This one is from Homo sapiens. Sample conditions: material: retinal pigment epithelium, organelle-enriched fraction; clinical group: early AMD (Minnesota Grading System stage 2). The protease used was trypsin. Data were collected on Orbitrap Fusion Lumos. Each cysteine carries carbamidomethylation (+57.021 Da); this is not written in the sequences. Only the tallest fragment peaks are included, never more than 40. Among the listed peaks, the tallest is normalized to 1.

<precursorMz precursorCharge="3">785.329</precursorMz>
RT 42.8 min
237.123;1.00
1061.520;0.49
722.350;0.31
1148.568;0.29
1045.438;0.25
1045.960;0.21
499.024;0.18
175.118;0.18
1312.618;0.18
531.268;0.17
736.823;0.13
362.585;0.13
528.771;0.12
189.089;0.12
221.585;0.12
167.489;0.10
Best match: TYSECEDGTYSPEISWHHR (fairly confident, 90%)
Modified residues: only the fixed ones
Formula: C101H140N28O36S
Theoretical neutral mass: 2352.9706 Da
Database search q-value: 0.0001
Protein match: Phosphatidylserine synthase 1 (PTDSS1, P48651)
Order not fixed by the main ion series: T1-Y2, S3-Y10, P12-I14, S15-H18
Ion assignments:
175.118 y1 +R
722.350 y5
1061.520 y8 +PEI
531.268 y8^2+
1148.568 y9 +S
1045.438 y17^2+
237.123 a2